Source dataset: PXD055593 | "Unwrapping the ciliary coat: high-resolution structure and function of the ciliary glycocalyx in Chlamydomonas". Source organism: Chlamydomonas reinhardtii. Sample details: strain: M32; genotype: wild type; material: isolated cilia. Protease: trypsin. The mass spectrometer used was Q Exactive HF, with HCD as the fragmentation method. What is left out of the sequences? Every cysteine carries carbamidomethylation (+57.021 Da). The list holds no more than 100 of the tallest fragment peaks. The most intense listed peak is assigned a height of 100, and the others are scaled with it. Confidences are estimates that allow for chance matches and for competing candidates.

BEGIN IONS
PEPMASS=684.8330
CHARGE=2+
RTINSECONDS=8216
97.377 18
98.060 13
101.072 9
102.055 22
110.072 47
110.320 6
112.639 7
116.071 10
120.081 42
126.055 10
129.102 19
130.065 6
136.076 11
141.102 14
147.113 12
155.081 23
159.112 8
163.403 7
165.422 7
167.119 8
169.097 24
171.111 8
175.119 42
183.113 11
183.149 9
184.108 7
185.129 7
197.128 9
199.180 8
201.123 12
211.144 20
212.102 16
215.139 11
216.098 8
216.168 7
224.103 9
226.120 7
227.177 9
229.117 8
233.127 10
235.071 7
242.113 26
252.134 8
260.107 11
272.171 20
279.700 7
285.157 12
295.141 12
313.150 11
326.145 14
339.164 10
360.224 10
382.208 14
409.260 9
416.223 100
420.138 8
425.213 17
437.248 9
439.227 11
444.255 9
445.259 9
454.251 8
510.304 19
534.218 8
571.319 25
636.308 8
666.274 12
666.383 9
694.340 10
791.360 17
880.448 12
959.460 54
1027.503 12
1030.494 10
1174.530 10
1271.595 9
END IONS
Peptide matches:
  PPGSAPAPYDGPSR - 99%
PTMs: none | Molecular formula: C60H89N17O20 | Calculated monoisotopic mass: 1367.6470 Da | Bond coverage: 8 of 13 | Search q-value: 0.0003 | From protein: Microtubule-associated protein EB1 (CHLRE_17g741200v5, Q84TR5) | Location: 121-134 | Organism: Chlamydomonas reinhardtii | Observed mass: 1367.651 Da | Order taken from the database: P6-A7, P8-D10, G11-S13
Annotation:
- y1, 175.119
- y4, 416.223
- y7, 791.360
- y9, 959.460
- y10, 1030.494
- y12, 1174.530
- y13, 1271.595
- y13^2, 636.308
- b3, 252.134
- b4, 339.164
- a2, 167.119
- int(GSA), 216.098
- int(PGS-H2O), 224.103
- int(PGS), 242.113
- int(PGSA), 313.150
- imm Y, 136.076